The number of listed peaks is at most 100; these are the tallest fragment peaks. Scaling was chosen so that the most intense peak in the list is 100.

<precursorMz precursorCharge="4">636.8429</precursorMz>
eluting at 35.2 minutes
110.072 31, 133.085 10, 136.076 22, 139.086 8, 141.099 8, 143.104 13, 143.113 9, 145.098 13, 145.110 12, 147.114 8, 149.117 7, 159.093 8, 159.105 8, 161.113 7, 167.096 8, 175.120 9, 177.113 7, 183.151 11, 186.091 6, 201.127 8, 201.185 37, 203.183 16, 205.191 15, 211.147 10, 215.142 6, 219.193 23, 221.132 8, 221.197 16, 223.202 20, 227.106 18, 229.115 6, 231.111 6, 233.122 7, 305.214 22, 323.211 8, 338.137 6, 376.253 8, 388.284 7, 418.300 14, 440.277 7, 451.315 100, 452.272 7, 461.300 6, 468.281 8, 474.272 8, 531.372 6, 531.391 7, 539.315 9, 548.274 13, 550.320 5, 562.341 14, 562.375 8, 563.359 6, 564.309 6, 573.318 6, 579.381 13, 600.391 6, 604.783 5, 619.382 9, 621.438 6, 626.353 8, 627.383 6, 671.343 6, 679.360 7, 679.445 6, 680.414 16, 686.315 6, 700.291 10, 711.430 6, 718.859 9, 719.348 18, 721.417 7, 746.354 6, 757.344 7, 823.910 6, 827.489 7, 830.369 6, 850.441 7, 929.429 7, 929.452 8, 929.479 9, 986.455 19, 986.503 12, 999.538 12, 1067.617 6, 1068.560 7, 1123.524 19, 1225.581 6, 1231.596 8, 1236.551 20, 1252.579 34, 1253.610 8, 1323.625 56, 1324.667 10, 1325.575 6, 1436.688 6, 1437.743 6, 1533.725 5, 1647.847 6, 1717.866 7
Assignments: y1 451.32, y2 579.38, y3 680.41, y4 827.49, y10(2+) 711.43, b1 452.27, b2 539.32, b4 830.37, b5 929.45, b6 986.46, b7 1123.52, b8 1252.58, b9 1323.63, b10 1436.69, b10(2+) 718.86, b11 1533.73, b12(2+) 823.91, b13 1717.87, y2-NH3 562.34, b13-H2O(2+) 850.44, a3 671.34, Imm-H 110.07
Top candidate: [iTRAQ8plex]-FSC[Carbamidomethyl]MVGHEALPLAFTQK[iTRAQ8plex]
How sure: 0.99
Modified residues: an iTRAQ 8-plex tag on the N-terminus, carbamidomethylation on C3 and an iTRAQ 8-plex tag on K17
Formula: C101[13C]14H182N28[15N]2O30S2
Error: -2.6 ppm
Matched intensity: 35%
Precursor neutral mass: 2543.342 Da
Residues whose order the peaks leave open: C3-M4

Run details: The sample analysed here came from Felis catus. The sample: time: 7 days post-infection. For digestion, trypsin was used. Measurements were performed with TripleTOF 5600 as the instrument.